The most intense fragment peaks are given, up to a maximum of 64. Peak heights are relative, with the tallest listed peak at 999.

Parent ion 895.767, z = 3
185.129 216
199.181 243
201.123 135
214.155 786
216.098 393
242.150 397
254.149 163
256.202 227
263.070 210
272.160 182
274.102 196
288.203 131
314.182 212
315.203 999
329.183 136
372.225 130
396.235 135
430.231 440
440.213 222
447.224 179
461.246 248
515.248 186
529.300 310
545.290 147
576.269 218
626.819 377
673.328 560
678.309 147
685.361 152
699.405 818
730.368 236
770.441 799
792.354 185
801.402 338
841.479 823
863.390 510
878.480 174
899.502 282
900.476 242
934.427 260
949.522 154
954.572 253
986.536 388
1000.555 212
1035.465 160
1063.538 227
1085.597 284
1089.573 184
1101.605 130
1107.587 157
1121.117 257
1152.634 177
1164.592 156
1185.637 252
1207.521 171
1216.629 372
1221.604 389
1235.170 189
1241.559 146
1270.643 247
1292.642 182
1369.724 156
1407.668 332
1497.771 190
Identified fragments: 185.129 int. LA | 201.123 y2-NH3 | 214.155 a2 | 242.150 b2 | 263.070 int. DM(ox) | 274.102 int. SEG | 315.203 y3 | 329.183 b3 | 430.231 y4 | 440.213 b4-H2O | 515.248 b5 | 529.300 y5 | 678.309 b6 | 699.405 y7 | 770.441 y8 | 792.354 b7 | 841.479 y9 | 863.390 b8 | 934.427 b9 | 954.572 y10 | 1035.465 b10 | 1101.605 y11 | 1152.634 y12-CH4SO | 1207.521 b12 | 1216.629 y12
Assignment: (cam)-AISEGYNAATGDYVDM(ox)LAAGIVDPAK
P(correct): 60%
Lower-ranked matches: AISE(cam)GYNAATGDYVDM(ox)LAAGIVDPAK, probability 10%
The peaks do not settle the modification site.
Precursor neutral mass: 2684.279 Da

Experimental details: The sample: organism: Synechococcus; treatment: cyanophage infection. enzyme=trypsin. Instrument = Q Exactive; fragmentation = HCD.